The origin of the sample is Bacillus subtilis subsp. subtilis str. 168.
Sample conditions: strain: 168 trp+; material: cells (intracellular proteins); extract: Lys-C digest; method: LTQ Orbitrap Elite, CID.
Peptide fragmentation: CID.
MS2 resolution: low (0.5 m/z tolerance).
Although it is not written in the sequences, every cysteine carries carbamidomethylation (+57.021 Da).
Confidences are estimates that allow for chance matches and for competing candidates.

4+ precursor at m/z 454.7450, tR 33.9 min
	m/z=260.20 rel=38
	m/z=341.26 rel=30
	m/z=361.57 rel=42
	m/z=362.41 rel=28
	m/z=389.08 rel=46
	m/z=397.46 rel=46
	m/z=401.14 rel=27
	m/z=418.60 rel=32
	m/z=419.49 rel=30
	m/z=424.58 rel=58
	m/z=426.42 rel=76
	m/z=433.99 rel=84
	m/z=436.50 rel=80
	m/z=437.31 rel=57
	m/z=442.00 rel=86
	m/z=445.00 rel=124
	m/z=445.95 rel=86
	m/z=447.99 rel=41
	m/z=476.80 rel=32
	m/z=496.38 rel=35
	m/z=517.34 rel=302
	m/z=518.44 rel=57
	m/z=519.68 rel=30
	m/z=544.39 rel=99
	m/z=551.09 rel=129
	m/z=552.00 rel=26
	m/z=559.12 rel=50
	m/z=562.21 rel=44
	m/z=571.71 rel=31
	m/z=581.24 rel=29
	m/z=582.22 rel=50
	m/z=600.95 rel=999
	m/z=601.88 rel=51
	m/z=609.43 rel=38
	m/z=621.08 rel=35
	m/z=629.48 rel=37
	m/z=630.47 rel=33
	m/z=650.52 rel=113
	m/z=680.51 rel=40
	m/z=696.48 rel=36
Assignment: TEDRNRISDLVQEIK (prob. 90%)
Theoretical neutral mass: 1814.9486 Da
Matched intensity: 51%
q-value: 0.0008
Source protein: Arginine-binding extracellular protein ArtP (artP, P54535)
Precursor neutral mass: 1814.951 Da
Assigned peaks:
ion	m/z
y2	260.20
b11^3 or b7-H2O^2	433.99
y4	517.34
y4 M+1	518.44
b9^2	544.39
y10^2 or b10^2	600.95
b11^2	650.52